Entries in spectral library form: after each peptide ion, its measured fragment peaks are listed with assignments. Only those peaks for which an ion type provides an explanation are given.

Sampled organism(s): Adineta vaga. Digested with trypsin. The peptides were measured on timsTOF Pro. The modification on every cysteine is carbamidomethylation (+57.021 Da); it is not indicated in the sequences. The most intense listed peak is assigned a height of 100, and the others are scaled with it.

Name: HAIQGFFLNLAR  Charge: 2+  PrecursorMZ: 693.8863
209.105 : 20 <b2>
294.192 : 5 <a3>
304.179 : 24 <b3-H2O>
322.187 : 33 <b3>
352.164 : 6 <internal GFF>
375.206 : 6 <internal FLN>
422.251 : 16 <a4>
450.250 : 24 <b4>
473.286 : 19 <y4>
507.269 : 14 <b5>
586.368 : 13 <y5>
589.838 : 5 <y10^2+>
626.342 : 5 <a6>
654.334 : 17 <b6>
684.885 : 22 <prec-H2O^2+>
685.377 : 39 <prec-NH3^2+>
733.436 : 36 <y6>
801.410 : 21 <b7>
880.509 : 20 <y7>
937.527 : 100 <y8>
1048.567 : 14 <y9-NH3>
1065.580 : 86 <y9>
1161.648 : 8 <y10-NH3>
1178.667 : 99 <y10>
1249.704 : 42 <y11>
Conf.: very strong